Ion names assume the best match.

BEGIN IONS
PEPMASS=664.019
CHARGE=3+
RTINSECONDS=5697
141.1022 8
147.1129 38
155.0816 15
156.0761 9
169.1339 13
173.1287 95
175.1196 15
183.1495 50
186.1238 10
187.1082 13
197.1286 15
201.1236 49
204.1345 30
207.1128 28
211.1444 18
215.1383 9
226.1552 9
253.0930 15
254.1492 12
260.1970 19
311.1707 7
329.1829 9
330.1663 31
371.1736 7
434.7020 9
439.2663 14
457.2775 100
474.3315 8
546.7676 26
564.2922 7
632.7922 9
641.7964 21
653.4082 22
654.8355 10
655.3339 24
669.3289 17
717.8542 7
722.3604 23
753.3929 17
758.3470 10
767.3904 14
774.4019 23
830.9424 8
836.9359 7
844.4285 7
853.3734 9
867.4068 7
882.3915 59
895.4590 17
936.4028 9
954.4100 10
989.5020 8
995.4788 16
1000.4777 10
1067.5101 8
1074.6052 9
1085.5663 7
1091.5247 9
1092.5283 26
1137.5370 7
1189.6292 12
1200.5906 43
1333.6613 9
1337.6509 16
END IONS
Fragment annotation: y1 at 147.1129 | PG internal at 155.0816 | PV-CO internal at 169.1339 | a2 at 173.1287 | IP-CO internal at 183.1495 | y2-H2O at 186.1238 | y2-NH3 at 187.1082 | PV internal at 197.1286 | b2 at 201.1236 | y2 at 204.1345 | IP internal at 211.1444 | DH internal at 253.0930 | VPG internal at 254.1492 | PGVG internal at 311.1707 | b3 at 330.1663 | y5 at 457.2775 | b11++ at 669.3289 | b12++ at 717.8542 | PRPYED internal at 758.3470 | b13++ at 767.3904 | y14++ at 774.4019 | y15++ at 830.9424 | b15++ at 844.4285 | y16++ at 895.4590 | b9 at 1085.5663 | b10 at 1200.5906 | b11 at 1337.6509
Proposed sequence: SLEIPRPYEDHPVPGVGK
Confidence: 99%
Backbone bonds with an ion: 11 of 17; Protein: Splicing factor U2AF 65 kDa subunit (uaf-1, P90978); Protein positions: 436-453; Observed mass: 1989.035 Da; Residues the ladder does not order: S1-L2, P5-E9, P14-G15

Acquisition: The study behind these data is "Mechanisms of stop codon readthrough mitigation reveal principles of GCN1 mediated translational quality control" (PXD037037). The study's record names Caenorhabditis elegans and Homo sapiens. Enzymatic digestion was performed using trypsin. Tandem mass spectra were obtained on Q Exactive HF by means of HCD fragmentation.